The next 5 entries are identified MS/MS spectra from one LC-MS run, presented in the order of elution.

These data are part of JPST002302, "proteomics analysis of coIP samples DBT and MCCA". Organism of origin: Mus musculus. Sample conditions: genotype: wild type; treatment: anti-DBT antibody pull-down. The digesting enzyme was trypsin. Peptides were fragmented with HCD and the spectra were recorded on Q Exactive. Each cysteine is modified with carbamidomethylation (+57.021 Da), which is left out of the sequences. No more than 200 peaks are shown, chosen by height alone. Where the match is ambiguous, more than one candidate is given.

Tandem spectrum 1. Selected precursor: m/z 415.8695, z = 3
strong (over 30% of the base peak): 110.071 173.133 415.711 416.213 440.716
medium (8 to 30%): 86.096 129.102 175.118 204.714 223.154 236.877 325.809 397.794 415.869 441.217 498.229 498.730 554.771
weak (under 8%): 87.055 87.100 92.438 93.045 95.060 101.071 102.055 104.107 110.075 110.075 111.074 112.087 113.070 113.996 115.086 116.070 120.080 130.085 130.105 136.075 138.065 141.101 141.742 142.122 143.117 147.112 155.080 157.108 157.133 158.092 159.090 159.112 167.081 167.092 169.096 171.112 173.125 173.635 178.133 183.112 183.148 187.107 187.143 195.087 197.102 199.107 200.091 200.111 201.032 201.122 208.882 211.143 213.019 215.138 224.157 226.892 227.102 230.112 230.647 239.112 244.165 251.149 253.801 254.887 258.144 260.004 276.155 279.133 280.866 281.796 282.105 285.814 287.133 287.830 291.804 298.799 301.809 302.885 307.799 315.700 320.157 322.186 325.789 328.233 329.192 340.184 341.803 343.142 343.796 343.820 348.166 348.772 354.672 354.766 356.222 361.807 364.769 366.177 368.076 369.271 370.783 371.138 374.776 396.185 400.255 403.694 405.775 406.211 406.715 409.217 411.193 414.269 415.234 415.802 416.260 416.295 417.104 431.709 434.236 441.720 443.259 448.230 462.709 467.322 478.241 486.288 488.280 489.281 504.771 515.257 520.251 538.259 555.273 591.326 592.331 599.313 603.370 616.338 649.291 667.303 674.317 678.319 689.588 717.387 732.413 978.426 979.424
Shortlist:
- HIDGREESFR - 99%
Modified residues: none
Monoisotopic mass: 1244.5898 Da
Share of listed intensity explained: 34%
Cleavages seen: 8 of 9
Protein: Branched-chain alpha-ketoacid dehydrogenase kinase (Bckdk, O55028)
Ion assignments: 175.118 y1; 322.186 y2; 409.217 y3; 538.259 y4; 667.303 y5; 440.716 y7++; 498.229 y8++; 554.771 y9++; 251.149 b2; 366.177 b3; 354.672 b6++; 462.709 b8++; 157.108 y1-H2O; 158.092 y1-NH3; 520.251 y4-H2O; 649.291 y5-H2O; 403.694 y6-NH3++; 431.709 y7-H2O++; 978.426 y8-NH3; 348.166 b3-H2O; 223.154 a2; 415.869 prec+++; 86.096 imm. L/I; 102.055 imm. E; 110.071 imm. H; 112.087 imm. R-NH3; 120.080 imm. F; 87.100 imm. L/I isotope; 111.074 imm. H isotope; 224.157 a2 isotope; 441.217 y7++ isotope; 441.720 y7++ 2nd isotope; 498.730 y8++ isotope; 555.273 y9++ isotope; 979.424 y8-NH3 isotope

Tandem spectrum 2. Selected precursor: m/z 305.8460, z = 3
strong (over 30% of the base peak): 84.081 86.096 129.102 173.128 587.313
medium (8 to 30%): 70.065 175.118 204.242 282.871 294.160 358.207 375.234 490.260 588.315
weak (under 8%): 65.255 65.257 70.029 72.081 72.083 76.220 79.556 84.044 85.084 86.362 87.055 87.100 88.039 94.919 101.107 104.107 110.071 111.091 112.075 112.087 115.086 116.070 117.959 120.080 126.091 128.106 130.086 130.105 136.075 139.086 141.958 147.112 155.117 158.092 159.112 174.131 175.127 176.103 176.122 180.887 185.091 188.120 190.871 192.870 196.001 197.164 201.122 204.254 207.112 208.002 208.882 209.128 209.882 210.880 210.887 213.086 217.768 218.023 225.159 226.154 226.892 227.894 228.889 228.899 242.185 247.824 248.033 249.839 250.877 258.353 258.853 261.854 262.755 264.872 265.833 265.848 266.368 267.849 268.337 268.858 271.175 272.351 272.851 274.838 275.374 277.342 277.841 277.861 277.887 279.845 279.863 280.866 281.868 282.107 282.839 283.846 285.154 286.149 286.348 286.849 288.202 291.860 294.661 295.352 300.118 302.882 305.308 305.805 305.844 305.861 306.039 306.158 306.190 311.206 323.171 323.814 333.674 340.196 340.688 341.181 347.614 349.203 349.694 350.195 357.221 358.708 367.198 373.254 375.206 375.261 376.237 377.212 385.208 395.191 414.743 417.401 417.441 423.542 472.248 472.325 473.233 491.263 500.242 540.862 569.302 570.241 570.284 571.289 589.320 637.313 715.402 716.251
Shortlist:
- SLKPDSIR - 99%
Modified residues: none
Monoisotopic mass: 914.5185 Da
Share of listed intensity explained: 60%
Cleavages seen: 6 of 7
Protein: Aflatoxin B1 aldehyde reductase member 2 (Akr7a2, Q8CG76)
Ion assignments: 175.118 y1; 288.202 y2; 375.234 y3; 188.120 y3++; 490.260 y4; 587.313 y5; 294.160 y5++; 715.402 y6; 358.207 y6++; 201.122 b2; 158.092 y1-NH3; 271.175 y2-NH3; 357.221 y3-H2O; 472.248 y4-H2O; 473.233 y4-NH3; 569.302 y5-H2O; 570.284 y5-NH3; 285.154 y5-H2O++; 349.203 y6-H2O++; 349.694 y6-NH3++; 311.206 b3-H2O; 173.128 a2; 305.844 prec+++; 185.091 int(PD-CO); 213.086 int(PD); 226.154 int(KP); 242.185 int(LK); 282.107 int(PDS-H2O); 300.118 int(PDS); 341.181 int(KPD); 70.065 imm. P; 84.081 imm. K-NH3; 86.096 imm. L/I; 88.039 imm. D; 101.107 imm. K; 112.087 imm. R-NH3; 85.084 imm. K-NH3 isotope; 87.100 imm. L/I isotope; 174.131 a2 isotope; 176.122 y1 isotope; 294.661 y5++ isotope; 350.195 y6-NH3++ isotope; 358.708 y6++ isotope; 376.237 y3 isotope; 491.263 y4 isotope; 571.289 y5-NH3 isotope; 588.315 y5 isotope; 589.320 y5 2nd isotope

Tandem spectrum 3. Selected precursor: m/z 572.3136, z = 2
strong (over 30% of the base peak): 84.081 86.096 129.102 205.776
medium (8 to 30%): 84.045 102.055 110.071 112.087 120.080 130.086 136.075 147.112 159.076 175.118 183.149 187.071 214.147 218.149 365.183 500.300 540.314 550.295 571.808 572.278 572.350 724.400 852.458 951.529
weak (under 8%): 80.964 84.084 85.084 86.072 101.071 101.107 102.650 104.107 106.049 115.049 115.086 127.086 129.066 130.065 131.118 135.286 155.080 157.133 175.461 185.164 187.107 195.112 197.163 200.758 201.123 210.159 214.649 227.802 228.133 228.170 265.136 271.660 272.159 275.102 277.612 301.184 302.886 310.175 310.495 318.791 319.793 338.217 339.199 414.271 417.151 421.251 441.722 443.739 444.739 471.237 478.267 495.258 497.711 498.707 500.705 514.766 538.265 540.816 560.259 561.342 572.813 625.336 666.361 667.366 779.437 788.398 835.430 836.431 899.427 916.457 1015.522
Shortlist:
- KVQYFIM(ox)AK - 99%
Modified residues: oxidation on M7
Monoisotopic mass: 1142.6158 Da
Share of listed intensity explained: 52%
Cleavages seen: 8 of 8
Protein: Laforin (Epm2a, Q9WUA5)
Ion assignments: 147.112 y1; 218.149 y2; 365.183 y3; 478.267 y4; 625.336 y5; 788.398 y6; 916.457 y7; 1015.522 y8; 228.170 b2; 666.361 b5; 779.437 b6; 129.102 y1-H2O; 130.086 y1-NH3; 201.123 y2-NH3; 301.184 y3-CH4SO; 414.271 y4-CH4SO; 724.400 y6-CH4SO; 852.458 y7-CH4SO; 899.427 y7-NH3; 951.529 y8-CH4SO; 210.159 b2-H2O; 338.217 b3-H2O; 339.199 b3-NH3; 101.107 a1; 540.314 prec-CH4SO++; 538.265 int(VQYF); 84.045 imm. Q-NH3; 84.081 imm. K-NH3; 86.096 imm. L/I; 101.071 imm. Q; 120.080 imm. F; 136.075 imm. Y; 85.084 imm. K-NH3 isotope; 540.816 prec-CH4SO++ isotope; 667.366 b5 isotope

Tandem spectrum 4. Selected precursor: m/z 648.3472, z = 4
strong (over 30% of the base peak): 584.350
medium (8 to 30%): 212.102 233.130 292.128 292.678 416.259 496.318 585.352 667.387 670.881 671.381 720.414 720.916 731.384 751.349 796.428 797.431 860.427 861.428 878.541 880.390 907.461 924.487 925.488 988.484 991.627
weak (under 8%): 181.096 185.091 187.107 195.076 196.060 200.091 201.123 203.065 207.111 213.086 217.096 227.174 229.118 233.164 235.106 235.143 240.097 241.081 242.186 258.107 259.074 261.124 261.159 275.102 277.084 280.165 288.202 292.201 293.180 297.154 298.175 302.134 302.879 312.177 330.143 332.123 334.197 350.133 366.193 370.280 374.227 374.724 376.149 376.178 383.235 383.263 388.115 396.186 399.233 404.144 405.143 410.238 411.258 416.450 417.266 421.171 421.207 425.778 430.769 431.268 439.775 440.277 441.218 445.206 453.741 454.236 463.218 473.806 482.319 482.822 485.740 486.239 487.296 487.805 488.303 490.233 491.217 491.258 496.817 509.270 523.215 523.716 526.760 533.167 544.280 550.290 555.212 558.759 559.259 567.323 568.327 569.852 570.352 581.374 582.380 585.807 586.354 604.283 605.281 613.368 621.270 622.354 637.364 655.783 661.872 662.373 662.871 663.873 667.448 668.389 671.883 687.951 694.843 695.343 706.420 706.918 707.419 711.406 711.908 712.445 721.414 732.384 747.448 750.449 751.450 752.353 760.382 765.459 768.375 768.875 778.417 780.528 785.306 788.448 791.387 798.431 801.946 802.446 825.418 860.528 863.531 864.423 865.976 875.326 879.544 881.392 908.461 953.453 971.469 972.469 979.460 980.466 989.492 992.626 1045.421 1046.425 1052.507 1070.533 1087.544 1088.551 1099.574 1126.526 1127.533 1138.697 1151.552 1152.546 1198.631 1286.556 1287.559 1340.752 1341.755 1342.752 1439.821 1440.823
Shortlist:
- KLKPNPSLLFSDVYQEM(ox)PAQLR - 99%
Modified residues: oxidation on M17
Monoisotopic mass: 2589.3625 Da
Share of listed intensity explained: 70%
Cleavages seen: 17 of 21
Protein: 2-oxoisovalerate dehydrogenase subunit alpha, mitochondrial (Bckdha, P50136)
Ion assignments: 288.202 y2; 416.259 y3; 487.296 y4; 584.350 y5; 292.678 y5++; 731.384 y6; 366.193 y6++; 860.427 y7; 988.484 y8; 1151.552 y9; 242.186 b2; 370.280 b3; 581.374 b5; 765.459 b7; 383.235 b7++; 878.541 b8; 439.775 b8++; 991.627 b9; 496.318 b9++; 1138.697 b10; 569.852 b10++; 613.368 b11++; 1340.752 b12; 670.881 b12++; 1439.821 b13; 720.414 b13++; 801.946 b14++; 865.976 b15++; 399.233 y3-NH3; 567.323 y5-NH3; 667.387 y6-CH4SO; 334.197 y6-CH4SO++; 796.428 y7-CH4SO; 924.487 y8-CH4SO; 485.740 y8-H2O++; 1087.544 y9-CH4SO; 747.448 b7-H2O; 374.227 b7-H2O++; 374.724 b7-NH3++; 860.528 b8-H2O; 430.769 b8-H2O++; 487.805 b9-NH3++; 661.872 b12-H2O++; 662.373 b12-NH3++; 711.406 b13-H2O++; 185.091 int(PS); 201.123 int(SL); 203.065 int(SD); 207.111 int(FS-CO); 212.102 int(PN); 217.096 int(FS-H2O); 227.174 int(LL); 233.164 int(LF-CO); 235.106 int(FS); 240.097 int(QE-H2O); 258.107 int(QE); 259.074 int(EM(ox)-H2O); 261.159 int(LF); 277.084 int(EM(ox)); 280.165 int(PSL-H2O); 292.128 int(YQ); 297.154 int(PAQ); 298.175 int(PSL); 302.134 int(SDV); 332.123 int(FSD-H2O); 350.133 int(FSD); 396.186 int(PNPS); 405.143 int(QEM(ox)); 410.238 int(PAQL); 411.258 int(PSLL); 421.171 int(YQE); 463.218 int(LFSD); 509.270 int(PNPSL); 622.354 int(PNPSLL); 293.180 y5++ isotope; 417.266 y3 isotope; 431.268 b8-H2O++ isotope; 440.277 b8++ isotope; 486.239 y8-H2O++ isotope; 488.303 b9-NH3++ isotope; 496.817 b9++ isotope; 568.327 y5-NH3 isotope; 570.352 b10++ isotope; 582.380 b5 isotope; 585.352 y5 isotope; 586.354 y5 2nd isotope; 662.871 b12-NH3++ isotope; 668.389 y6-CH4SO isotope; 671.381 b12++ isotope; 671.883 b12++ 2nd isotope; 711.908 b13-H2O++ isotope; 720.916 b13++ isotope; 721.414 b13++ 2nd isotope; 732.384 y6 isotope; 797.431 y7-CH4SO isotope; 798.431 y7-CH4SO 2nd isotope; 802.446 b14++ isotope; 861.428 y7 isotope; 879.544 b8 isotope; 925.488 y8-CH4SO isotope; 989.492 y8 isotope; 992.626 b9 isotope; 1088.551 y9-CH4SO isotope; 1152.546 y9 isotope; 1341.755 b12 isotope; 1342.752 b12 2nd isotope; 1440.823 b13 isotope

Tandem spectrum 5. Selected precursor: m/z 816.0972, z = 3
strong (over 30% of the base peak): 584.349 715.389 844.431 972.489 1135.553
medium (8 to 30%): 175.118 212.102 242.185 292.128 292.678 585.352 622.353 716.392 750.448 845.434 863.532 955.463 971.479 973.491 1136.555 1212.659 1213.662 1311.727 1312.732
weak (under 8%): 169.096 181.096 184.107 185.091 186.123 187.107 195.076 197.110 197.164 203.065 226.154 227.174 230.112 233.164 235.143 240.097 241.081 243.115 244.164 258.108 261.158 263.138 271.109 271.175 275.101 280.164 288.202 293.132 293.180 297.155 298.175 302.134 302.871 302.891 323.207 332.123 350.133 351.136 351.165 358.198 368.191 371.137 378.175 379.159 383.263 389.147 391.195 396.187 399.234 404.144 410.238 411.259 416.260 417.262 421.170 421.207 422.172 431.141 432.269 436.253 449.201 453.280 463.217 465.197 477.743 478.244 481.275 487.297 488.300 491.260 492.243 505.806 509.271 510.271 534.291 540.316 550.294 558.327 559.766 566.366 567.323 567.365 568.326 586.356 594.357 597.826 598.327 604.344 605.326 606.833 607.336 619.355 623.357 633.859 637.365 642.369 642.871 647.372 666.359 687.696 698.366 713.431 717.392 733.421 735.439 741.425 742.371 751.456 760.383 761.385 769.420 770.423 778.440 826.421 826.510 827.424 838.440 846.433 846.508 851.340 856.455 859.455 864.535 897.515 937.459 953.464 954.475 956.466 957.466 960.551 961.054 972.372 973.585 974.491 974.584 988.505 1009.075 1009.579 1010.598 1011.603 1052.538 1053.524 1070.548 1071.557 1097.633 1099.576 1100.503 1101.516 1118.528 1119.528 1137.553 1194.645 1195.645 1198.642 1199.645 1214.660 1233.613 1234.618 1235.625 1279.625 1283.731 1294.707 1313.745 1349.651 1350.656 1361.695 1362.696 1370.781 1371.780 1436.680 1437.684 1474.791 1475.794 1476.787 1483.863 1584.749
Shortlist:
- LKPNPSLLFSDVYQEMPAQLR - 99%
Modified residues: none
Monoisotopic mass: 2445.2726 Da
Share of listed intensity explained: 83%
Cleavages seen: 17 of 20
Protein: 2-oxoisovalerate dehydrogenase subunit alpha, mitochondrial (Bckdha, P50136)
Ion assignments: 175.118 y1; 288.202 y2; 416.260 y3; 487.297 y4; 584.349 y5; 292.678 y5++; 715.389 y6; 358.198 y6++; 844.431 y7; 972.489 y8; 1135.553 y9; 1234.618 y10; 1349.651 y11; 1436.680 y12; 242.185 b2; 453.280 b4; 637.365 b6; 750.448 b7; 863.532 b8; 432.269 b8++; 1010.598 b9; 505.806 b9++; 1097.633 b10; 1212.659 b11; 606.833 b11++; 1311.727 b12; 1474.791 b13; 271.175 y2-NH3; 399.234 y3-NH3; 567.323 y5-NH3; 698.366 y6-NH3; 826.421 y7-H2O; 954.475 y8-H2O; 955.463 y8-NH3; 477.743 y8-H2O++; 1118.528 y9-NH3; 559.766 y9-NH3++; 988.505 y17-H2O++; 436.253 b4-NH3; 619.355 b6-H2O; 733.421 b7-NH3; 846.508 b8-NH3; 540.316 b10-H2O++; 1194.645 b11-H2O; 597.826 b11-H2O++; 1294.707 b12-NH3; 1283.731 a12; 169.096 int(PA); 184.107 int(PN-CO); 185.091 int(PS); 203.065 int(SD); 212.102 int(PN); 226.154 int(KP); 227.174 int(LL); 230.112 int(QE-CO); 233.164 int(LF-CO); 235.143 int(VY-CO); 240.097 int(QE-H2O); 258.108 int(QE); 261.158 int(LF); 263.138 int(VY); 280.164 int(PSL-H2O); 292.128 int(YQ); 297.155 int(PAQ); 298.175 int(PSL); 302.134 int(SDV); 332.123 int(FSD-H2O); 350.133 int(FSD); 371.137 int(QEM-H2O); 389.147 int(QEM); 391.195 int(VYQ); 396.187 int(PNPS); 410.238 int(PAQL); 411.259 int(PSLL); 421.170 int(YQE); 449.201 int(FSDV); 463.217 int(LFSD); 465.197 int(SDVY); 509.271 int(PNPSL); 558.327 int(PSLLF); 622.353 int(PNPSLL); 293.132 int(YQ) isotope; 293.180 y5++ isotope; 351.136 int(FSD) isotope; 417.262 y3 isotope; 422.172 int(YQE) isotope; 478.244 y8-H2O++ isotope; 488.300 y4 isotope; 510.271 int(PNPSL) isotope; 568.326 y5-NH3 isotope; 585.352 y5 isotope; 586.356 y5 2nd isotope; 598.327 b11-H2O++ isotope; 607.336 b11++ isotope; 623.357 int(PNPSLL) isotope; 716.392 y6 isotope; 717.392 y6 2nd isotope; 751.456 b7 isotope; 827.424 y7-H2O isotope; 845.434 y7 isotope; 846.433 y7 2nd isotope; 864.535 b8 isotope; 956.466 y8-NH3 isotope; 957.466 y8-NH3 2nd isotope; 973.491 y8 isotope; 974.491 y8 2nd isotope; 1011.603 b9 isotope; 1119.528 y9-NH3 isotope; 1136.555 y9 isotope; 1137.553 y9 2nd isotope; 1195.645 b11-H2O isotope; 1213.662 b11 isotope; 1214.660 b11 2nd isotope; 1235.625 y10 isotope; 1312.732 b12 isotope; 1313.745 b12 2nd isotope; 1350.656 y11 isotope; 1437.684 y12 isotope; 1475.794 b13 isotope; 1476.787 b13 2nd isotope